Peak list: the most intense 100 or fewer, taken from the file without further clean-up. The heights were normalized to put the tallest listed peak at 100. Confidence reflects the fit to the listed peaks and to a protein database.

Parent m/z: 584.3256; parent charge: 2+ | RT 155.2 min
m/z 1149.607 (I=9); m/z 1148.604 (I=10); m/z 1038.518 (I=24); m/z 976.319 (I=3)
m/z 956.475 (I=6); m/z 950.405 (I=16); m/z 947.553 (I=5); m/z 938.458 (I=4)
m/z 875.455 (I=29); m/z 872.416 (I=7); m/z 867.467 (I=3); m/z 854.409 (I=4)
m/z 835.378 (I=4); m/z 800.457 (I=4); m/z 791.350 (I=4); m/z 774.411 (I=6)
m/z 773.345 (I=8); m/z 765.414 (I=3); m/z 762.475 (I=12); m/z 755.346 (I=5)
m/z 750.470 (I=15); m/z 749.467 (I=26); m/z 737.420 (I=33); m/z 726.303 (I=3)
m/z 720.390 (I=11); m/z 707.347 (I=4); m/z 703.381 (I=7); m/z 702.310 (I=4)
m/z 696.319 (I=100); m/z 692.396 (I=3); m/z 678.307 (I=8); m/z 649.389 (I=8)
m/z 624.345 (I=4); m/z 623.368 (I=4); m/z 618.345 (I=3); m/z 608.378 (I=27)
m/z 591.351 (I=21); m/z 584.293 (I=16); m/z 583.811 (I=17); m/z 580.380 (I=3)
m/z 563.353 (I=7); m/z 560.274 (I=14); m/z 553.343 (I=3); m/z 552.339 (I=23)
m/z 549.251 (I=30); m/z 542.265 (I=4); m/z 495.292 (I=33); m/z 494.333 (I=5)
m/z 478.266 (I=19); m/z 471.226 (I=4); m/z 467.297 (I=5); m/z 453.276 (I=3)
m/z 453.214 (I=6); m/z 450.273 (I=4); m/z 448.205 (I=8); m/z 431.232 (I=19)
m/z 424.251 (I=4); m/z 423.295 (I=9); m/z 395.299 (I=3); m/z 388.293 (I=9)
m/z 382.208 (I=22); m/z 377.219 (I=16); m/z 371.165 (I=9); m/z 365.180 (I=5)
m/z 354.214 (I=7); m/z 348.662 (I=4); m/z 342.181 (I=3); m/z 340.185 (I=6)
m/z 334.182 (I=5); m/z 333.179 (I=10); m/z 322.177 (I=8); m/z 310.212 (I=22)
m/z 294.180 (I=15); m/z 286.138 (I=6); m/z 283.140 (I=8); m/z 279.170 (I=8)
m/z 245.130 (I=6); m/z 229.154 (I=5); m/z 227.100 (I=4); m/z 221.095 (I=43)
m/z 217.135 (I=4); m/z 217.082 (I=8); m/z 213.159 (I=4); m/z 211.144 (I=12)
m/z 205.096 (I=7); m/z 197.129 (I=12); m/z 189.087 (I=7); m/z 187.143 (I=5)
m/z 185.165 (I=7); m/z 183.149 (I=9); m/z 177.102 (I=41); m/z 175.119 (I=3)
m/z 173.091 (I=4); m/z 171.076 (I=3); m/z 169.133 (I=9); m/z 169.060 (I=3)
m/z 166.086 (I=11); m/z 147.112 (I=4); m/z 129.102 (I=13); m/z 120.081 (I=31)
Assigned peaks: 169.060 -> b2-NH3 | 221.095 -> y2 | 283.140 -> b3 | 310.212 -> internal-PVL | 322.177 -> internal-LEP-H2O | 340.185 -> internal-LEP | 342.181 -> internal-PIM | 354.214 -> a4 | 365.180 -> b4-NH3 | 382.208 -> b4 | 423.295 -> internal-PVLL | 431.232 -> y4 | 467.297 -> a5 | 471.226 -> internal-EPIM | 478.266 -> b5-NH3 | 495.292 -> b5 | 542.265 -> y5-H2O | 552.339 -> internal-PVLLE | 553.343 -> internal-PVLLE 13C | 560.274 -> y5 | 580.380 -> a6 | 591.351 -> b6-NH3 | 608.378 -> b6 | 649.389 -> internal-PVLLEP | 720.390 -> b7-NH3 | 737.420 -> b7 | 947.553 -> b9
First choice: ANPVLLEPIMA - 99%
PTMs: none
Calculated monoisotopic mass: 1166.6369 Da
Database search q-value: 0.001
From protein: Elongation factor G (fusA, A0A0V8RY34)
Position in protein: 610-620
Organism: Schaalia odontolytica
Precursor neutral mass: 1166.637 Da
Cleavage: one end was not made by the enzyme
Residues whose order the peaks leave open: A1-P3, P8-I9, M10-A11

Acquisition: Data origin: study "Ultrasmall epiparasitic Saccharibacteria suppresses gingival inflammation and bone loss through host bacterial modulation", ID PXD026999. The sample analysed here came from Schaalia odontolytica. Conditions of this sample: material: cell wall; medium: brain heart infusion (BHI) broth; time: 24 h growth; extract: mutanolysin-released cell wall proteins. The protease used was trypsin. The mass spectrometer was Orbitrap Fusion.